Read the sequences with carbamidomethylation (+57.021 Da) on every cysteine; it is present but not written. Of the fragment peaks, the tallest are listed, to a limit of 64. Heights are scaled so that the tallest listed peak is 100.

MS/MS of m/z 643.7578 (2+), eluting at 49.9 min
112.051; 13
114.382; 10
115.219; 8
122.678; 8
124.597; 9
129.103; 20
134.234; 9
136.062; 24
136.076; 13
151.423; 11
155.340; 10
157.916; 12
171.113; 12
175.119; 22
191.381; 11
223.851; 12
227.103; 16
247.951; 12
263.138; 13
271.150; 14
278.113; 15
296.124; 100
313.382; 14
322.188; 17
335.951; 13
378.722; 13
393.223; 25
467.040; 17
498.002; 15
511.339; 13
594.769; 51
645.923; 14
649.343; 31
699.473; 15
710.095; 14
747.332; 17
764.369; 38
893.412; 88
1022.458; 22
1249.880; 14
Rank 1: S(ph)PEEDQQAFR (very strong, 99%)
Mods: phosphorylation on S1; Chemical formula: C50H76N15O23P; Calculated mass: 1285.4976 Da; Error: +2.7 ppm; Cleavages seen: 7 of 9; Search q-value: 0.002; Source protein: Nestin (Nes, Q6P5H2); Protein positions: 688-697; Species: Mus musculus
Annotated peaks: {"175.119": "y(1)", "322.188": "y(2)", "393.223": "y(3)", "649.343": "y(5)", "764.369": "y(6)", "893.412": "y(7)", "1022.458": "y(8)", "296.124": "b(3)-H3PO4", "594.769": "prec-H3PO4^2", "227.103": "internal PE"}

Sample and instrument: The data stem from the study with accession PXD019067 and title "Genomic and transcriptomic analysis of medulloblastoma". Derived from Mus musculus. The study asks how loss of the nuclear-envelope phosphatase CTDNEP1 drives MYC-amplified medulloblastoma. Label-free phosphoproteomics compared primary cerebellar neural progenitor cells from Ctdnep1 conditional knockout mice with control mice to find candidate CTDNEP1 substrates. Sample details: material: cerebellar neural progenitor cells (primary culture); extract: phosphopeptides. Proteolytic enzyme: trypsin. Spectra were acquired on LTQ Orbitrap Elite.